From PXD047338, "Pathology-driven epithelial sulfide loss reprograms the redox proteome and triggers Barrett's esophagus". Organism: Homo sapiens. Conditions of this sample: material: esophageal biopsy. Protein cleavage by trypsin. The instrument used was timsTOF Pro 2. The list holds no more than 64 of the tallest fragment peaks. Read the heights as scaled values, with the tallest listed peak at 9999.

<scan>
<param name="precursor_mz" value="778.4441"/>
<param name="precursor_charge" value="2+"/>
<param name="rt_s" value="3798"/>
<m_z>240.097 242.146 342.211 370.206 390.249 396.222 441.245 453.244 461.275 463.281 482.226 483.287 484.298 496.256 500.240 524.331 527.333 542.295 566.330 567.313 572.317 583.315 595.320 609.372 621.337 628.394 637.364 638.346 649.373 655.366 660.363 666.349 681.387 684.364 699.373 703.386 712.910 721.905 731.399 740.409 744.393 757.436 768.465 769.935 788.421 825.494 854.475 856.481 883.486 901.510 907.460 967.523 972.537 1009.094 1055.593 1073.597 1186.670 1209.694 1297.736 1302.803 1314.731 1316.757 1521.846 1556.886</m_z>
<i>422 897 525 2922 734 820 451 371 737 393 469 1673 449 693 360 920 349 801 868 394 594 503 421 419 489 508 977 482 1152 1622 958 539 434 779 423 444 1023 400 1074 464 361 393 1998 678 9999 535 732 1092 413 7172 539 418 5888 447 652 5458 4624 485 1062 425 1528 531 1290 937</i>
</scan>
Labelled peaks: 242.146 b_2, 342.211 a_3, 370.206 b_3, 461.275 y_5, 483.287 b_4, 566.330 b_5-H2O, 567.313 b_5-NH3, 637.364 b_6-H2O, 638.346 b_6-NH3, 655.366 b_6, 660.363 y_7, 712.910 y_15-H2O(2+), 721.905 y_15(2+), 731.399 y_8, 768.465 b_7, 769.935 precursor-NH3(2+), 788.421 y_9, 825.494 b_8, 883.486 y_10-H2O, 901.510 y_10, 972.537 y_11, 1055.593 y_12-H2O, 1073.597 y_12, 1186.670 y_13, 1297.736 y_14-NH3, 1314.731 y_14
ID: IQQLTALGAAQATAKA (0.99)
PTMs: none
Calculated mass: 1554.8730 Da
Mass error: +0.4 ppm
Bonds covered: 10 of 15
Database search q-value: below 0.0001
Neutral mass: 1554.874 Da